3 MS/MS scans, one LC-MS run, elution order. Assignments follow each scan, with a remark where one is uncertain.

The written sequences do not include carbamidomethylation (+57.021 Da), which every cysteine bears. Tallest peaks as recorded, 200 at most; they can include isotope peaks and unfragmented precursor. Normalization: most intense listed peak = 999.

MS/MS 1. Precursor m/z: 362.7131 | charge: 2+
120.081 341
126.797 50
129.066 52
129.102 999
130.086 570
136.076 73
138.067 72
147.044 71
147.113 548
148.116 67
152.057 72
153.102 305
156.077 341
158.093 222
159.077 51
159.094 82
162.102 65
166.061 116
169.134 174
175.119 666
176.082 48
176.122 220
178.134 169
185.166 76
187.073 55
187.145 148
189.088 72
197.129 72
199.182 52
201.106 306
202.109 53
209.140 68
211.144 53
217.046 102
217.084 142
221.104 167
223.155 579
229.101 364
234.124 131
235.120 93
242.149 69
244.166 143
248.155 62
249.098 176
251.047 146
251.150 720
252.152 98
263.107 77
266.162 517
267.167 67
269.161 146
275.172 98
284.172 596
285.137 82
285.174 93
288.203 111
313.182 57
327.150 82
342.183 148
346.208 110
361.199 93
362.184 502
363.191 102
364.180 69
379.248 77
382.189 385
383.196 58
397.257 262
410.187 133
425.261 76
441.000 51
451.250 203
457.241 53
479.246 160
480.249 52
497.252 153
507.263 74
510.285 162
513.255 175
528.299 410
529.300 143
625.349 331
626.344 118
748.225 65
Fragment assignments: none made
Putative IDs: not identified

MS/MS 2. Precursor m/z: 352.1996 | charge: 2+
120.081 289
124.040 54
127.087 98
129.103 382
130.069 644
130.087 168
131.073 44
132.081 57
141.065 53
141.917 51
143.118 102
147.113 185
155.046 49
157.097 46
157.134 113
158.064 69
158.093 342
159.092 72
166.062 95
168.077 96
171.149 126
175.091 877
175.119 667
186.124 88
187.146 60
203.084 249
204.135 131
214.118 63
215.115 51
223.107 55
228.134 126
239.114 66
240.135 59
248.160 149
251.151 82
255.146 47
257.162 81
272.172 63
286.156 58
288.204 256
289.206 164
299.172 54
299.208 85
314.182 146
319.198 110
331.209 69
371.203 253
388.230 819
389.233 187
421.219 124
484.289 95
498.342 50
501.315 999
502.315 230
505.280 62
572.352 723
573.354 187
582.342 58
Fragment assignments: 175.119 is y1 +R, 331.209 is y3 +GV, 388.230 is y4 +G, 501.315 is y5 +L, 572.352 is y6 +A, 203.084 is b2 +MA, 158.093 is y1-NH3, 257.162 is y2-NH3, 314.182 is y3-NH3, 371.203 is y4-NH3, 484.289 is y5-NH3, 175.091 is a2, 129.103 is int. GV-CO, 157.097 is int. GV, 214.118 is int. GGV, 228.134 is int. LGG, 299.172 is int. ALGG, 389.233 is y4 iso1, 502.315 is y5 iso1, 573.354 is y6 iso1
Putative IDs: {"MALGGVR": "90%"}
Mass error: -0.0 ppm | Bonds covered: 5 of 6 | Order taken from the database: G5-V6

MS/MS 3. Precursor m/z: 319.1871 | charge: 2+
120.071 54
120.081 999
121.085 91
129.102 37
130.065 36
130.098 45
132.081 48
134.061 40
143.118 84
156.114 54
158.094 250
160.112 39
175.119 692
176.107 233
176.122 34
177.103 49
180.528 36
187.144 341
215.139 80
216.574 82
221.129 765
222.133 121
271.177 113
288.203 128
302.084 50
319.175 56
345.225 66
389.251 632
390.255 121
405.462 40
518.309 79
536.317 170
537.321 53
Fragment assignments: none made
Putative IDs: unassigned

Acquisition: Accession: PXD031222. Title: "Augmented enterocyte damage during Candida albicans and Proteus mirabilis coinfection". The study's record names Candida albicans and Proteus mirabilis HI4320. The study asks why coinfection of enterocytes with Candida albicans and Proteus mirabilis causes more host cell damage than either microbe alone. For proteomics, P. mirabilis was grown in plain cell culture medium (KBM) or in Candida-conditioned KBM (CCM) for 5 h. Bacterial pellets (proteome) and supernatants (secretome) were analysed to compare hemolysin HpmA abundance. Enzyme used for proteolysis: trypsin. What were the spectra measured on? Q Exactive HF.